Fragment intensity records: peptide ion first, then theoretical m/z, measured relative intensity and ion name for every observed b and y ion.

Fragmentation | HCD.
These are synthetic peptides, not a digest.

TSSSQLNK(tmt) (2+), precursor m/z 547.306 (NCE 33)
189.087	10	b2
363.151	3	b4
366.234	3	y4^2
376.276	37	y1
409.750	4	y5^2
453.266	5	y6^2
490.319	100	y2
491.210	7	b5
603.403	77	y3
604.294	4	b6
731.461	25	y4
818.493	13	y5
905.525	9	y6

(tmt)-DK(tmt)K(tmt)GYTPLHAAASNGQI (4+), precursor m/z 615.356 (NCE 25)
132.102	30	y1
260.160	6	y2
530.999	8	b8^3
576.685	21	b9^3
600.364	39	b10^3
624.043	40	b11^3
647.722	32	b12^3
676.733	22	b13^3
705.409	7	y16^3
714.747	35	b14^3
733.755	100	b15^3
776.441	75	b16^3
795.995	9	b8^2
864.524	5	b9^2

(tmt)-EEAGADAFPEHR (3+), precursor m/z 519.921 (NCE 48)
156.593	2	y2^2
175.119	82	y1
269.640	18	y4^2
312.178	100	y2
359.213	47	b1
441.220	25	y3
488.255	77	b2
538.273	84	y4
559.292	42	b3
616.314	87	b4
685.342	7	y5
687.351	23	b5
756.379	5	y6
802.378	95	b6
871.406	2	y7
873.415	7	b7

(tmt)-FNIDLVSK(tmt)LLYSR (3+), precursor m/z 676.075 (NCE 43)
175.119	39	y1
262.151	10	y2
377.239	29	b1
425.214	12	y3
491.282	49	b2
504.824	1	y6^2
538.298	14	y4
548.340	5	y7^2
597.874	5	y8^2
604.366	15	b3
651.382	12	y5
654.416	25	y9^2
688.421	26	b8^2
711.930	5	y10^2
719.393	100	b4
744.963	15	b9^2
768.472	3	y11^2
801.505	3	b10^2
825.493	6	y12^2
832.477	31	b5
926.553	6	b12^2
931.545	16	b6
1008.640	5	y6
1018.577	6	b7
1095.672	16	y7
1194.741	9	y8
1307.825	8	y9
1422.852	11	y10
1535.936	2	y11
1649.979	2	y12

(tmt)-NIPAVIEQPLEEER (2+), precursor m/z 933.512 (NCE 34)
175.119	19	y1
304.162	16	y2
344.213	92	b1
433.204	6	y3
457.297	92	b2
625.387	10	b4
724.456	17	b5
772.384	13	y6
837.540	9	b6
900.442	12	y7
966.582	9	b7
1029.485	8	y8
1094.641	12	b8
1142.569	13	y9
1241.637	6	y10
1304.778	2	b10
1312.674	5	y11
1409.727	100	y12
1522.811	6	y13
1691.905	3	b13

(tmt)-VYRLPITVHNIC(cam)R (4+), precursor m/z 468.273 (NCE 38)
175.119	23	y1
224.620	1	y3^2
324.705	28	b3^2
329.239	10	b1
335.150	28	y2
350.171	34	y5^2
381.247	27	b4^2
399.706	2	y6^2
429.774	11	b5^2
436.938	4	b9^3
448.234	40	y3
450.229	4	y7^2
474.952	9	b10^3
486.316	33	b6^2
492.302	7	b2
536.839	100	b7^2
555.298	3	y9^2
562.277	97	y4
586.374	49	b8^2
648.403	1	b3
654.903	7	b9^2
699.336	22	y5
711.925	2	b10^2
798.404	3	y6
899.452	4	y7
1072.672	7	b7
1171.740	2	b8

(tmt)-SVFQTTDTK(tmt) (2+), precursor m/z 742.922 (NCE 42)
317.202	100	b1
376.276	37	y1
416.271	65	b2
477.323	82	y2
563.339	37	b3
592.350	13	y3
691.398	25	b4
693.398	16	y4
792.445	9	b5
794.446	18	y5
893.493	4	b6
922.504	6	y6
1008.520	12	b7
1069.573	7	y7
1109.568	1	b8
1168.641	2	y8

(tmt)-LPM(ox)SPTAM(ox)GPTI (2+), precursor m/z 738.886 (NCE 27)
233.150	11	y2
330.202	68	y3
343.254	49	b1
387.224	57	y4
534.259	35	y5
587.342	14	b3
605.296	11	y6
674.374	38	b4
803.397	14	y8
872.475	32	b6
890.429	5	y9
943.512	78	b7
1090.547	100	b8
1134.517	11	y11
1147.569	62	b9

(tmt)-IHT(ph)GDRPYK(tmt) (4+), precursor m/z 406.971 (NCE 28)
240.660	41	b2^2
318.700	6	y3^2
330.497	2	b6^3
331.167	6	b3^2
343.254	43	b1
376.276	63	y1
396.750	17	y4^2
428.210	5	y8^3
454.264	13	y5^2
480.313	22	b2
482.774	100	y6^2
539.339	5	y2
636.392	9	y3

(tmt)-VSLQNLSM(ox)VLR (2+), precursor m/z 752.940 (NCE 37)
175.119	95	y1
288.203	15	y2
329.239	100	b1
387.271	17	y3
416.271	56	b2
529.355	44	b3
534.307	2	y4
621.339	5	y5
657.413	61	b4
734.423	3	y6
771.456	88	b5
848.466	5	y7
884.540	52	b6
971.572	36	b7
976.524	8	y8
1089.609	5	y9
1118.608	9	b8
1176.641	24	y10
1217.676	6	b9

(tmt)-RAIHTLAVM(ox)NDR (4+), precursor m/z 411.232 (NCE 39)
175.119	66	y1
193.639	3	b1^2
229.158	6	b2^2
236.489	11	b4^3
270.171	10	b5^3
285.700	5	b3^2
290.146	16	y2
325.650	2	y5^2
331.545	3	b7^3
354.229	98	b4^2
386.271	5	b1
404.189	52	y3
404.753	97	b5^2
457.308	5	b2
461.295	100	b6^2
496.814	85	b7^2
546.348	5	b8^2
551.224	27	y4
570.393	8	b3
650.293	5	y5
707.451	3	b4
721.330	3	y6
808.499	2	b5

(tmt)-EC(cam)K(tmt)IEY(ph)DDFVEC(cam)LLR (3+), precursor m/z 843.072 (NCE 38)
175.119	87	y1
288.203	20	y2
359.213	37	b1
401.287	11	y3
438.754	34	b3^2
495.296	32	b4^2
519.243	12	b2
559.818	69	b5^2
561.318	48	y4
681.332	16	b6^2
690.360	33	y5
738.846	42	b7^2
789.429	29	y6
796.359	100	b8^2
869.894	55	b9^2
919.428	24	b10^2
936.497	76	y7
983.949	16	b11^2
1051.524	48	y8
1085.002	9	y14^2
1166.551	11	y9
1177.048	24	b14^2

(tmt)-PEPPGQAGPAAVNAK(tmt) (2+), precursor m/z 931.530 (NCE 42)
327.223	5	b1
376.276	36	y1
447.313	34	y2
456.266	100	b2
553.318	17	b3
561.356	32	y3
660.424	15	y4
703.901	3	y13^2
707.393	5	b5
731.461	10	y5
835.451	10	b6
899.551	9	y7
906.488	5	b7
956.573	9	y8
963.510	6	b8
1027.610	4	y9
1131.600	1	b10
1202.637	1	b11
1212.690	2	y11
1309.743	2	y12
1406.795	3	y13